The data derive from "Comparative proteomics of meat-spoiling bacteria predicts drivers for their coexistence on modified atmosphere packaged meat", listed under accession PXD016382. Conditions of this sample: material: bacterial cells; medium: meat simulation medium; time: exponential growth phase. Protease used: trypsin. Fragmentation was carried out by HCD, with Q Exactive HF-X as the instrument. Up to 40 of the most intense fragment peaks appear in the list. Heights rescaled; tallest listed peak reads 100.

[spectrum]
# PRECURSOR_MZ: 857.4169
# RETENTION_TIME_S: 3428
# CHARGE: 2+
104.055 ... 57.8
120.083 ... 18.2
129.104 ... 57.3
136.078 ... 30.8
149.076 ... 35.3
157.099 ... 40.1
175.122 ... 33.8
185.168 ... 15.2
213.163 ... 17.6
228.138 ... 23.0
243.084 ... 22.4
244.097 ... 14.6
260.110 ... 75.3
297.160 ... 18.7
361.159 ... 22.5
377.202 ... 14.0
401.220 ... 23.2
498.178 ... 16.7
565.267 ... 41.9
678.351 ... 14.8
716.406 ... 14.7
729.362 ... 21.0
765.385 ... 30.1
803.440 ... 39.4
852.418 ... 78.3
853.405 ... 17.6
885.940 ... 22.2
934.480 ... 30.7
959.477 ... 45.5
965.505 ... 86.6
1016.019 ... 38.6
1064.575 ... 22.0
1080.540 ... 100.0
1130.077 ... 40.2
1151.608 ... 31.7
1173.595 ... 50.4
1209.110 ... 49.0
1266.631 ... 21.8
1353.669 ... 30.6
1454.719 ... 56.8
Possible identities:
  MQTSDSVLSSIGMAMR (confidence 99%)
Modifications: none
Share of listed intensity explained: 47%
Cleavages seen: 12 of 15
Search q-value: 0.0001
Protein's organism: Brochothrix thermosphacta
Observed mass: 1712.819 Da
Fragment matches: {"y1": 175.12, "y3": 377.20, "y5": 565.27, "y6": 678.35, "y7": 765.39, "y8": 852.42, "y9": 965.51, "y10": 1064.58, "y11": 1151.61, "y12": 1266.63, "y13": 1353.67, "y14": 1454.72, "b2": 260.11, "b3": 361.16, "b2-NH3": 243.08, "internal VL-CO": 185.17, "internal VL": 213.16, "Imm-M": 104.06}